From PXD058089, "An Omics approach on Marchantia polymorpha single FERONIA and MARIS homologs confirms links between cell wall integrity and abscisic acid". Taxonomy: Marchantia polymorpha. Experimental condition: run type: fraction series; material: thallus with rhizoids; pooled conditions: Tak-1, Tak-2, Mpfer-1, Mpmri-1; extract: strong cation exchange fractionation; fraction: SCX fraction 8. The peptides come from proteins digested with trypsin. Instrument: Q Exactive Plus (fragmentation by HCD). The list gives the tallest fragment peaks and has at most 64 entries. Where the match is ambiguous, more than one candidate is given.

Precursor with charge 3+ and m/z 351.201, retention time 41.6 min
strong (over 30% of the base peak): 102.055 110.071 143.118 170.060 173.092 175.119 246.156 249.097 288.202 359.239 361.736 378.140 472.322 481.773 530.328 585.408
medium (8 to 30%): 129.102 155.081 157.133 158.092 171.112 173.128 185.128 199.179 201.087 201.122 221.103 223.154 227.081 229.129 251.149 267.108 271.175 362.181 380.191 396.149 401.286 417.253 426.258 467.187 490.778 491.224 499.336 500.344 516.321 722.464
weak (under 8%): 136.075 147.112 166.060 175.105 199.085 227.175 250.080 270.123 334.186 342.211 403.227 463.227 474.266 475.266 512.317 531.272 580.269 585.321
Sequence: AEEHLLLAR
Certainty: confident, 99%
PTMs: none
Molecular formula: C46H78N14O14
Theoretical neutral mass: 1050.5822 Da
Bond coverage: 8 of 8
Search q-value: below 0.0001
Protein match: Signal recognition particle subunit SRP72 (Mp_3g01460, A0AAF6AWB6)
Residues: 235-243
Observed mass: 1050.581 Da
Peak identities:
102.055,E immonium
110.071,H immonium
157.133,int LA-CO
158.092,y1-NH3
173.092,a2
175.119,y1
185.128,int LA
199.179,int LL-CO
201.087,b2
223.154,int HL-CO
227.175,int LL
229.129,y2-NH3
246.156,y2
249.097,int EH-H2O
251.149,int HL
267.108,int EH
342.211,y3-NH3
359.239,y3
361.736,y6++
362.181,int EHL-H2O
378.140,int EEH-H2O
380.191,int EHL
396.149,int EEH
417.253,y7-H2O++
426.258,y7++
467.187,b4
472.322,y4
481.773,y8-H2O++
490.778,y8++
580.269,b5
585.408,y5
722.464,y6